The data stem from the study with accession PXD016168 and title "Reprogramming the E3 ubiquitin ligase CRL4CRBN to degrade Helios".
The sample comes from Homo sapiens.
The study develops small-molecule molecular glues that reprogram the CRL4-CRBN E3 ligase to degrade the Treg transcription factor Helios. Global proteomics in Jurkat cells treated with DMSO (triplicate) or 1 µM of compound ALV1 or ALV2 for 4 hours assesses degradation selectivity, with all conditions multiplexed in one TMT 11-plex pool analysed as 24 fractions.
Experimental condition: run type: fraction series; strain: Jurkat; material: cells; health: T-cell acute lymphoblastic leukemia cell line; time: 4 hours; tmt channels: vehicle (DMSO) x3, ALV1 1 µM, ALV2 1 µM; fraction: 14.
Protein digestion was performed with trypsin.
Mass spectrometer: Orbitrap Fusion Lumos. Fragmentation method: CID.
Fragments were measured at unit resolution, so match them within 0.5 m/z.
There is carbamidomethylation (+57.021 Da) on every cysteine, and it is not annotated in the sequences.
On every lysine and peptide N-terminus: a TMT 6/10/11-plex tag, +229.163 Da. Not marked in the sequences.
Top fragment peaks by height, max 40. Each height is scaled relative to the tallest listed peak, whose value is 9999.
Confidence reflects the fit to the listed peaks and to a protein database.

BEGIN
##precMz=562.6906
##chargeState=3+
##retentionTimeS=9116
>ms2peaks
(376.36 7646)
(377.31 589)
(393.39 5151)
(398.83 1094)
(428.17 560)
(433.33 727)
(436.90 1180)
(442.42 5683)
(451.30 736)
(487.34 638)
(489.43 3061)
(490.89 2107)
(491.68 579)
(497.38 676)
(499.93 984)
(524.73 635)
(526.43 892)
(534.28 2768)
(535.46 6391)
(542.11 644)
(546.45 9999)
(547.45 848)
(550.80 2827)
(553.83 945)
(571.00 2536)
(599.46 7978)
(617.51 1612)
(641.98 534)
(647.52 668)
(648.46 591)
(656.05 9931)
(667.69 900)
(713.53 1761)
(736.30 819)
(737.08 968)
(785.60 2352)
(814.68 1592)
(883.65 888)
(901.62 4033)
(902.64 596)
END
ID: AVSLLTSPAAGIK 0.99
Matched intensity: 84%
Cleavages seen: 8 of 12
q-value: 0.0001
Species: Homo sapiens
Residues the ladder does not order: A1-L5
Annotated peaks: y1+ 376.36; y1+ iso1 377.31; y6++ 393.39; b6-H2O++ 398.83; y7++ 436.90; b7-H2O++ 442.42; b7++ 451.30; y2+ 489.43; b8-H2O++ 490.89; b8++ 499.93; b9-H2O++ 526.43; b9++ 535.46; y3+ 546.45; y3+ iso1 547.45; b10++ 571.00; b11++ or y4-H2O+ 599.46; y4+ 617.51; b12++ 656.05; b5+ 713.53; y6+ 785.60; b6+ 814.68; b7-H2O+ 883.65; b7+ 901.62; b7+ iso1 902.64